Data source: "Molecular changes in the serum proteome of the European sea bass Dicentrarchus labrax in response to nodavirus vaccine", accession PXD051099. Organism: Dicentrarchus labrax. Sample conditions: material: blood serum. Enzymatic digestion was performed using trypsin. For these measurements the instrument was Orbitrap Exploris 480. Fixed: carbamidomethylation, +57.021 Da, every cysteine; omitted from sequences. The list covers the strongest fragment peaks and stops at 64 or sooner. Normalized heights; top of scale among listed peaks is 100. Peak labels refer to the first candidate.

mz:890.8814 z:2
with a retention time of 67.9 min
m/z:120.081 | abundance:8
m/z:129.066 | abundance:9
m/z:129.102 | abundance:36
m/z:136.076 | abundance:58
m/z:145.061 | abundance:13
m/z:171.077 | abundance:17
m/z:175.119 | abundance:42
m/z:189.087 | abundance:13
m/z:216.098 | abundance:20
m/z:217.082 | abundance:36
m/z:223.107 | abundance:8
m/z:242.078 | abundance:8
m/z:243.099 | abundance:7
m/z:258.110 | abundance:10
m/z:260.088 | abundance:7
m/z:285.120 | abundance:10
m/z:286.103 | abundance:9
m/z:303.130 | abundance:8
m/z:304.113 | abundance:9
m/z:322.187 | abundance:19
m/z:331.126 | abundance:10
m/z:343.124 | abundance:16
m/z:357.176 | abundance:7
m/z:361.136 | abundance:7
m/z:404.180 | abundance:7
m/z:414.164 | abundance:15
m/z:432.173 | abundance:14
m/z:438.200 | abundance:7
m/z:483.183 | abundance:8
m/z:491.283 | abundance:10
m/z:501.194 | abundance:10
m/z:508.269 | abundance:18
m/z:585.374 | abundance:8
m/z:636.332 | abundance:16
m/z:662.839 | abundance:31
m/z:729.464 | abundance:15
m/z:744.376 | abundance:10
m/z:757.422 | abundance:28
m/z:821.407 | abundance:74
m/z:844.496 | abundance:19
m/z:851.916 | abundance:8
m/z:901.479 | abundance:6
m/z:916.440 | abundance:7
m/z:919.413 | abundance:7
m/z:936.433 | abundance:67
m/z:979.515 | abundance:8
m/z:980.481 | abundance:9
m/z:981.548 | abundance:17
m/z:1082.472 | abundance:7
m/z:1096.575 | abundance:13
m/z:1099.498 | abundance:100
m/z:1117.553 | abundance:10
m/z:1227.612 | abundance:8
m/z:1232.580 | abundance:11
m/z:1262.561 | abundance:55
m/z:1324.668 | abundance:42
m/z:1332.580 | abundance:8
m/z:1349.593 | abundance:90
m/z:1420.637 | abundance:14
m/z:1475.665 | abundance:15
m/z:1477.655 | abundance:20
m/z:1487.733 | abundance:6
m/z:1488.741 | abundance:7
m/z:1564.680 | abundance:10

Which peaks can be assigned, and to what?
[(175.119, "y1"), (322.187, "y2"), (508.269, "y3"), (636.332, "y4"), (821.407, "y6"), (936.433, "y7"), (1099.498, "y8"), (1262.561, "y9"), (1349.593, "y10"), (1420.637, "y11"), (1477.655, "y12"), (1564.680, "y13"), (217.082, "b2"), (304.113, "b3"), (361.136, "b4"), (432.173, "b5"), (919.413, "y7-NH3"), (1082.472, "y8-NH3"), (286.103, "b3-H2O"), (343.124, "b4-H2O"), (414.164, "b5-H2O"), (501.194, "b6-H2O"), (189.087, "a2"), (404.180, "a5"), (129.066, "internal GA"), (145.061, "internal SG"), (216.098, "internal SGA"), (242.078, "internal DSG-H2O"), (260.088, "internal DSG"), (303.130, "internal SGAS"), (331.126, "internal DSGA"), (120.081, "Imm-F"), (136.076, "Imm-Y")]

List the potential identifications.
{"TDSGASYYDGQQWFR": "99%"}

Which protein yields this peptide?
Fibronectin (fn1b, A0A8C4NUH6), residues 298 to 312.

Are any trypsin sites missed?
Missed sites: 0.

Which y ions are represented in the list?
y1, y2, y3, y4, y6, y7, y8, y9, y10, y11, y12 and y13.